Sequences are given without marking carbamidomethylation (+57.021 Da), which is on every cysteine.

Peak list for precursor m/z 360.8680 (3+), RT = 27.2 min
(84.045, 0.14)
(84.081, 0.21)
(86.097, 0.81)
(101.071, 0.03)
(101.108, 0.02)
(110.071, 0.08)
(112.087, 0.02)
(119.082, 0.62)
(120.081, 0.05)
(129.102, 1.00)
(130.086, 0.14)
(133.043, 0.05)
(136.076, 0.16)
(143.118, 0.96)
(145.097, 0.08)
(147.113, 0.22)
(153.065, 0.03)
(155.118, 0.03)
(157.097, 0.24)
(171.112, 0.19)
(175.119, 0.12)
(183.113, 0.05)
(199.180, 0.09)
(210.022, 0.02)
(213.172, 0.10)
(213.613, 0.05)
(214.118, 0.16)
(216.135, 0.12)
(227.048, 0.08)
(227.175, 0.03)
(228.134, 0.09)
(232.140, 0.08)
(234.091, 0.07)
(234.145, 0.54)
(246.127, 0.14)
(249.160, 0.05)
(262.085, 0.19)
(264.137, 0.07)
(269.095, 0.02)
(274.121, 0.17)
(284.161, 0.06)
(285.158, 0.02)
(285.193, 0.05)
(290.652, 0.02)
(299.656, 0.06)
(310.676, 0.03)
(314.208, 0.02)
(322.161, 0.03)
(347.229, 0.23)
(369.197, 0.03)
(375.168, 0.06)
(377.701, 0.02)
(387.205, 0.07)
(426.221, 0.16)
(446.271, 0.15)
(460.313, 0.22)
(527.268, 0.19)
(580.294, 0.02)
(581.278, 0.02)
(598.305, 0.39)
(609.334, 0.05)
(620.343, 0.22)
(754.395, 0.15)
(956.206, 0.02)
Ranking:
1. GLGVGVATGHGR (confidence 0.99)
Molecular formula: C45H77N17O14 | Monoisotopic mass: 1079.5836 Da | Precursor mass error: -1.3 ppm | Explained intensity: 39% | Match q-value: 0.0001 | From protein: Uncharacterized protein (DPMN_149287, A0A9D4FBF2) | Taxon: Dreissena polymorpha
Ion assignments:
a2	143.118
Imm-L/I	86.097
y6	598.305
b2	171.112
y5	527.268
y4	426.221
internal GVG	214.118
y8	754.395
y1	175.119
b3	228.134
Imm-H	110.071
y2	232.140
y5^2	264.137
y6^2	299.656
y4^2	213.613
y3	369.197
y6-NH3	581.278
Imm-R-NH3	112.087
y9^3	285.158
y8^2	377.701
y6-H2O	580.294
y6-H2O^2	290.652

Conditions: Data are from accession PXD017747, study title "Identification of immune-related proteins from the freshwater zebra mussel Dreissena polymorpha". Source organism: Dreissena polymorpha. Protease for the digest: trypsin. Instrument for these spectra: Q Exactive HF.